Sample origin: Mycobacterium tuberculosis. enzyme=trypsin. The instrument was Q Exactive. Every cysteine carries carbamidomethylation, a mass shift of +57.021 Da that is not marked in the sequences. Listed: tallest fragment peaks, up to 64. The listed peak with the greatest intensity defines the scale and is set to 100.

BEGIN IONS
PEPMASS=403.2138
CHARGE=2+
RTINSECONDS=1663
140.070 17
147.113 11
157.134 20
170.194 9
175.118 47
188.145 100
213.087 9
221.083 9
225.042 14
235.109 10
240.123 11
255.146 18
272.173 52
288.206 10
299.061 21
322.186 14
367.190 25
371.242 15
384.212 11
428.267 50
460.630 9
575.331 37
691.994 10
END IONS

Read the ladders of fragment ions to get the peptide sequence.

A neutral mass of 804.413 Da follows from the precursor at m/z 403.2138 with charge 2+.

Starting from water plus a proton (19.018), the y series reads from the C-terminus:
y1 175.118: +156.100 = R
y2 272.173: +97.055 = P
y3 371.242: +99.069 = V
y4 428.267: +57.025 = G
y5 575.331: +147.064 = F
The whole peptide (MH+) lies 230.09 above the last y ion, matching perhaps E + T, or M + V (order unknown)

These singly charged ions give only part of the sequence: <gap 230.09>FGVPR.

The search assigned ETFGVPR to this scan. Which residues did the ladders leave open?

Gap 230.09 -> ET (230.090)
Calculated mass 804.413 Da; observed 804.413 Da.

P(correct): 0.99
What each peak is:
- 175.12: y1
- 213.09: b2-H2O
- 255.15: y2-NH3
- 272.17: y2
- 371.24: y3
- 428.27: y4
- 575.33: y5